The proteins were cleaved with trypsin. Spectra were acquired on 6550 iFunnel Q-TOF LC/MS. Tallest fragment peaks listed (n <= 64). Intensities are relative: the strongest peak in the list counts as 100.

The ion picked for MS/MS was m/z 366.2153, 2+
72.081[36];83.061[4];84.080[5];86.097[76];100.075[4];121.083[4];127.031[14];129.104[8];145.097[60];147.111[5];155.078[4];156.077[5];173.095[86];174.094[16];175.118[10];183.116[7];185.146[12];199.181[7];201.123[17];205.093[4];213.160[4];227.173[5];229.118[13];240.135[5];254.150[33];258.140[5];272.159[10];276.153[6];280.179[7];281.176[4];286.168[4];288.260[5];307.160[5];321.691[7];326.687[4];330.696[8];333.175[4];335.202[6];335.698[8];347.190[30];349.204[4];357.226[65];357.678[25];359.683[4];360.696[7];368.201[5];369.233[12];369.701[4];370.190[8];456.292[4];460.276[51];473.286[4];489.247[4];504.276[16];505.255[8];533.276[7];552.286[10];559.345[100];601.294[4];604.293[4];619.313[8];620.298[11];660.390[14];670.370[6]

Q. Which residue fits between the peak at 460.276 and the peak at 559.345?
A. The observed gap, 99.069, agrees with the residue mass of valine (V), 99.068.

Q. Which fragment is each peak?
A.
| m/z | ion |
|---|---|
| 147.111 | y1 |
| 276.153 | y2 |
| 347.190 | y3 |
| 460.276 | y4 |
| 559.345 | y5 |
| 280.179 | y5 2+ |
| 660.390 | y6 |
| 330.696 | y6 2+ |
| 173.095 | b2 |
| 272.159 | b3 |
| 258.140 | y2-H2O |
| 321.691 | y6-H2O 2+ |
| 155.078 | b2-H2O |
| 254.150 | b3-H2O |
| 145.097 | a2 |
| 201.123 | int(TV) |
| 213.160 | int(VL) |
| 72.081 | V immonium |
| 84.080 | K-NH3 immonium |
| 86.097 | L/I immonium |

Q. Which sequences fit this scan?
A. {"ATVLAEK": "98%"}

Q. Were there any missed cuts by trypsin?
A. No, none.

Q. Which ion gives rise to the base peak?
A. The signal at m/z 559.345 corresponds to y5, namely the last 5 residues (VLAEK), charge 1+.

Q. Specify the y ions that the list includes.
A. y1, y2, y3, y4, y5 and y6.